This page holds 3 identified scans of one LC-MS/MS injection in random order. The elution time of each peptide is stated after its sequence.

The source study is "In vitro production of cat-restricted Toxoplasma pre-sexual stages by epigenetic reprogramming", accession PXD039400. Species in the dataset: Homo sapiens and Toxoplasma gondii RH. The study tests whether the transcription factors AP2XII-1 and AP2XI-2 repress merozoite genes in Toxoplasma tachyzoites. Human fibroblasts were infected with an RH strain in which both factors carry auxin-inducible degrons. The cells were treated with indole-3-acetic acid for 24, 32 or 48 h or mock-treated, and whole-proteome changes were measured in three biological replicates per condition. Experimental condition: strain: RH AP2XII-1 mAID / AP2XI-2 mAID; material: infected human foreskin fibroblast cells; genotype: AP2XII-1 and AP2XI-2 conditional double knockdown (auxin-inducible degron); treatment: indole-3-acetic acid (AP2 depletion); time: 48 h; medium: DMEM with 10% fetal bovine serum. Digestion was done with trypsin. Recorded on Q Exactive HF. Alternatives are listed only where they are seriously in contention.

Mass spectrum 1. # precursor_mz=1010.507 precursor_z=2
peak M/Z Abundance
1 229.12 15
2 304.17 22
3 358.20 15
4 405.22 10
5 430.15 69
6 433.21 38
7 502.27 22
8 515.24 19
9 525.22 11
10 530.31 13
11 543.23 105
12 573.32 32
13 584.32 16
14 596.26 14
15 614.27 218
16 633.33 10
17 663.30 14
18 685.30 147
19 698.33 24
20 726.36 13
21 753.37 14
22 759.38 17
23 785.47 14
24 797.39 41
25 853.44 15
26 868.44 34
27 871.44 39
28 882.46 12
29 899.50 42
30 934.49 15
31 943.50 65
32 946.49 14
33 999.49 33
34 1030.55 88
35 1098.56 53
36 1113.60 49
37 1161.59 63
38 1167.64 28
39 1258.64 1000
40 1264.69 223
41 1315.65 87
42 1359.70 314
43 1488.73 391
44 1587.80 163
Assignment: GFVEVETPMMNVIAGGAAAR
Probability: 99%
Labelled peaks: 502.27 -> y6, 785.47 -> y9, 899.50 -> y10, 1030.55 -> y11, 1161.59 -> y12, 1258.64 -> y13, 1359.70 -> y14, 1488.73 -> y15, 1587.80 -> y16, 304.17 -> b3, 433.21 -> b4, 405.22 -> a4, 229.12 -> internal-VE
RT (min): 222.8

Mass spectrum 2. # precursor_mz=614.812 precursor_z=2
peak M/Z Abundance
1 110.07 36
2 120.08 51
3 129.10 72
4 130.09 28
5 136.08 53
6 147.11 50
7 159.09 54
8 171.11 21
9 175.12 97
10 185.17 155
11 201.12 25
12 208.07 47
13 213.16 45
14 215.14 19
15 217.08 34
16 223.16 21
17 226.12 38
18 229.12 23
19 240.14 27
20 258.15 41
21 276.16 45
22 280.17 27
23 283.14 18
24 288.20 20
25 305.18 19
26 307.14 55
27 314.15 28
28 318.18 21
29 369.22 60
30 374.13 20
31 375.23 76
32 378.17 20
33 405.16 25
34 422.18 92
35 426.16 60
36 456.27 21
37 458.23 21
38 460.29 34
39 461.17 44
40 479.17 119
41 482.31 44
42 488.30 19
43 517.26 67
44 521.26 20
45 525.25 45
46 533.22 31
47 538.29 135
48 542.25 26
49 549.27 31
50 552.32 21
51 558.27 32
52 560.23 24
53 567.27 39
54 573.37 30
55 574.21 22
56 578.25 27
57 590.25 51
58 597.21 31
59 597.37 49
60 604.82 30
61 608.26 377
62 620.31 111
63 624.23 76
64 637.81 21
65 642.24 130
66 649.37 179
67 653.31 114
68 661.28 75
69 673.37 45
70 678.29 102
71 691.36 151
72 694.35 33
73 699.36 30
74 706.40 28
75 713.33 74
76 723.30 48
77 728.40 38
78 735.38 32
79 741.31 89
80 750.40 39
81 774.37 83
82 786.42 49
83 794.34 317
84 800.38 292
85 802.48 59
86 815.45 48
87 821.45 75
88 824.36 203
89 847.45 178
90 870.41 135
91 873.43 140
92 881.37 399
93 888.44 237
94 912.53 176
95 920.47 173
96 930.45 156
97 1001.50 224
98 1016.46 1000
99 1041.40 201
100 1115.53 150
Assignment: IVSEFDYVEK
Probability: 99%
Labelled peaks: 147.11 -> y1, 276.16 -> y2, 375.23 -> y3, 538.29 -> y4, 653.31 -> y5, 800.38 -> y6, 1016.46 -> y8, 1115.53 -> y9, 558.27 -> y9(2+), 213.16 -> b2, 129.10 -> y1-H2O, 130.09 -> y1-NH3, 258.15 -> y2-H2O, 521.26 -> y4-NH3, 185.17 -> a2, 378.17 -> internal-DYV, 426.16 -> internal-FDY, 479.17 -> internal-SEFD, 120.08 -> immonium F, 136.08 -> immonium Y
RT (min): 75.8

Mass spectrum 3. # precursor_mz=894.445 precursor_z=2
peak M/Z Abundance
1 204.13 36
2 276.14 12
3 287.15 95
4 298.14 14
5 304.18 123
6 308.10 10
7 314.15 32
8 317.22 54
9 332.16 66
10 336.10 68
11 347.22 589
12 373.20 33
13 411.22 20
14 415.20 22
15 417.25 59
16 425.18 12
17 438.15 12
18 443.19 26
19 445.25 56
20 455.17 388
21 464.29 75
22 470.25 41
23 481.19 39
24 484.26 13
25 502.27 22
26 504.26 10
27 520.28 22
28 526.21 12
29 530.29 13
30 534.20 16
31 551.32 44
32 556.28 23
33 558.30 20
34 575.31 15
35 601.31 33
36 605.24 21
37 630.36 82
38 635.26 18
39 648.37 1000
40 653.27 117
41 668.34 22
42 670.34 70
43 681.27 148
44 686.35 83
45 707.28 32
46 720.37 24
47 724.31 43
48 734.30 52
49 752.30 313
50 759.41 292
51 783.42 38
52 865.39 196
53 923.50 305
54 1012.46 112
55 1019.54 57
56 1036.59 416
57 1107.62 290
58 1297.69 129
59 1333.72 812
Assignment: FRC[+47.9847]PEALFQPSFLGK
Probability: 90%
Labelled peaks: 204.13 -> y2, 317.22 -> y3, 464.29 -> y4, 551.32 -> y5, 648.37 -> y6, 923.50 -> y8, 1036.59 -> y9, 1107.62 -> y10, 1333.72 -> y12, 304.18 -> b2, 455.17 -> b3, 681.27 -> b5, 752.30 -> b6, 865.39 -> b7, 1012.46 -> b8, 630.36 -> y6-H2O, 759.41 -> y7-NH3, 287.15 -> b2-NH3, 438.15 -> b3-NH3, 734.30 -> b6-H2O, 653.27 -> a5, 724.31 -> a6, 276.14 -> internal-FQ, 298.14 -> internal-PEA, 308.10 -> internal-RC[+47.9847], 314.15 -> internal-PSF-H2O, 332.16 -> internal-PSF, 411.22 -> internal-PEAL, 445.25 -> internal-PSFL, 502.27 -> internal-PSFLG, 534.20 -> internal-RC[+47.9847]PE, 686.35 -> internal-PEALFQ
RT (min): 211.8